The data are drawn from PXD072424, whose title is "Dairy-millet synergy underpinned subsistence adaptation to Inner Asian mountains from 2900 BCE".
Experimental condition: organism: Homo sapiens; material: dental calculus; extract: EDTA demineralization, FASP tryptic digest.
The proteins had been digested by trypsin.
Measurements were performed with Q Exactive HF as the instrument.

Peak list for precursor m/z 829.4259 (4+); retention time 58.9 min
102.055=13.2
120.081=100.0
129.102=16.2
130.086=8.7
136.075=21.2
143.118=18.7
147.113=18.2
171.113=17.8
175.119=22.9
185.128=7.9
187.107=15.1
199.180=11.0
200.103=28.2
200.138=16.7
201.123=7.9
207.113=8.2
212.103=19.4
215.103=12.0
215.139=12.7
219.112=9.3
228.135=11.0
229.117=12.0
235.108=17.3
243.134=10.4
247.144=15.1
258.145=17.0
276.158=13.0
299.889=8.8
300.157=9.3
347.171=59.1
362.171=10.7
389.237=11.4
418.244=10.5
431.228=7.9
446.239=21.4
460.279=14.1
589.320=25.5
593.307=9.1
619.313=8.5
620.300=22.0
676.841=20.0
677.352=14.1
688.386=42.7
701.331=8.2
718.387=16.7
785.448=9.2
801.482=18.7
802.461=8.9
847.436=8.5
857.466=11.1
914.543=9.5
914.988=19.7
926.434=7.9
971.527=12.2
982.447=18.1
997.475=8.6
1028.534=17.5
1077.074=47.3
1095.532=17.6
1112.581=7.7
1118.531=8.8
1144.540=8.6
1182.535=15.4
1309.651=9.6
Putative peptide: GLSTGLGDEGGFAPNLDSNREALELIVEAIEK (near certain)
Formula: C143H232N38O52 | Calculated mass: 3313.6678 Da | Error: +2.0 ppm | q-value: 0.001 | Neutral mass: 3313.674 Da | Order not fixed by the main ion series: G1-L2, T4-F12, S18-E24
Peak identities:
102.055	imm E
120.081	imm F
129.102	y1-H2O
130.086	y1-NH3
143.118	a2
147.113	y1
171.113	b2
185.128	internal AL
200.138	internal NL-CO
201.123	internal LS
212.103	internal PN
215.139	internal LE-CO
219.112	internal FA
228.135	internal NL
229.117	internal LD
243.134	internal LE
258.145	b3
276.158	y2
300.157	internal VEA
389.237	y3
460.279	y4
589.320	y5
688.386	y6
718.387	y19+++
801.482	y7
857.466	y15++
914.543	y8
914.988	y16++
926.434	b11-H2O
971.527	y17++
1028.534	y18++
1077.074	y19++
1112.581	y20++
1144.540	b13-H2O